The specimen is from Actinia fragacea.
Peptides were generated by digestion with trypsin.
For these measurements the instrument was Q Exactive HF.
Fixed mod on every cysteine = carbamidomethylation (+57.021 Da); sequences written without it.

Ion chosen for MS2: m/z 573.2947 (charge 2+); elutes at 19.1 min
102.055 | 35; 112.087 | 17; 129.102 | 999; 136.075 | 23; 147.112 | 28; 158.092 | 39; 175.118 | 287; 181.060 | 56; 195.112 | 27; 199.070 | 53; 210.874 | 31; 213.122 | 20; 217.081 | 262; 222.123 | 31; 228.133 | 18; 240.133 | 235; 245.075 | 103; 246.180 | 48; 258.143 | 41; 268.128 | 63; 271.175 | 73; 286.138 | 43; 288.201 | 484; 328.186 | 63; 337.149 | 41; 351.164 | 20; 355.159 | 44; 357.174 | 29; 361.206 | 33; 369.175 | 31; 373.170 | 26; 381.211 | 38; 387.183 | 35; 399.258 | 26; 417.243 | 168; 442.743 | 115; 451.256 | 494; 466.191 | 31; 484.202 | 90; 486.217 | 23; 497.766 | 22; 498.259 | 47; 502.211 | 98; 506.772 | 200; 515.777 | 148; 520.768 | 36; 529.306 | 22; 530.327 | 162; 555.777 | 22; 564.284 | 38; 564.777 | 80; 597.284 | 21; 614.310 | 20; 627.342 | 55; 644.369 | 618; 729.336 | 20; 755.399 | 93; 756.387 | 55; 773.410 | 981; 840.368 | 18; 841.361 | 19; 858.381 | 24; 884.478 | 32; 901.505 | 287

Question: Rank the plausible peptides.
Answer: DEKENLEIR
Confidence: near certain

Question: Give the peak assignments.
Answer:
175.118: y1
288.201: y2
417.243: y3
530.327: y4
644.369: y5
773.410: y6
901.505: y7
451.256: y7++
515.777: y8++
245.075: b2
373.170: b3
502.211: b4
729.336: b6
858.381: b7
158.092: y1-NH3
271.175: y2-NH3
627.342: y5-NH3
755.399: y6-H2O
756.387: y6-NH3
884.478: y7-NH3
442.743: y7-NH3++
506.772: y8-H2O++
355.159: b3-H2O
484.202: b4-H2O
840.368: b7-H2O
217.081: a2
564.284: precursor-H2O++
564.777: precursor-NH3++
228.133: NL internal
240.133: EK-H2O internal
258.143: EK internal
357.174: ENL internal
369.175: EKE-H2O internal
387.183: EKE internal
486.217: ENLE internal
102.055: imm E
112.087: imm R-NH3